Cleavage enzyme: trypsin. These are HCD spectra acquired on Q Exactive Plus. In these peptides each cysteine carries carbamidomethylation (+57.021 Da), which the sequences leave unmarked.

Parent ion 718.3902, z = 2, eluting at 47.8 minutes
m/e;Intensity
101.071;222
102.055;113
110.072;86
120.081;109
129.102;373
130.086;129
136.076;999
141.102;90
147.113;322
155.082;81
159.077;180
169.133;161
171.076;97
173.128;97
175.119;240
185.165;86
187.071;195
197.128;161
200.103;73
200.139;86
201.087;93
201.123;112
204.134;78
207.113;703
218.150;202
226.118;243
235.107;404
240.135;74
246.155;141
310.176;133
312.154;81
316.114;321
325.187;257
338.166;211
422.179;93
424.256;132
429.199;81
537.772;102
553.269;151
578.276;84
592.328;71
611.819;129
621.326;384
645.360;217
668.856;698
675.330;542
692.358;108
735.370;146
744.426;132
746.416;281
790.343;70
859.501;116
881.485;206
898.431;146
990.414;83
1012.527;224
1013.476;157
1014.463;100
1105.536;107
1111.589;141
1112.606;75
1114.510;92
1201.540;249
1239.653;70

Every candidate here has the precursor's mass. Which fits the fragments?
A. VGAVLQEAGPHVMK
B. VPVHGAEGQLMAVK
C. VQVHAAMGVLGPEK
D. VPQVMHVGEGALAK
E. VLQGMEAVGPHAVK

D, namely VPQVMHVGEGALAK.

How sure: 0.99
Interpreted peaks: 101.071 imm Q; 102.055 imm E; 110.072 imm H; 129.102 y1-H2O; 130.086 y1-NH3; 147.113 y1; 169.133 a2; 197.128 b2; 200.139 y2-H2O; 201.123 y2-NH3; 218.150 y2; 325.187 b3; 424.256 b4; 611.819 y12-NH3^2+; 645.360 y7; 668.856 y13^2+; 675.330 b6-NH3; 692.358 b6; 744.426 y8; 881.485 y9; 1012.527 y10; 1111.589 y11; 1239.653 y12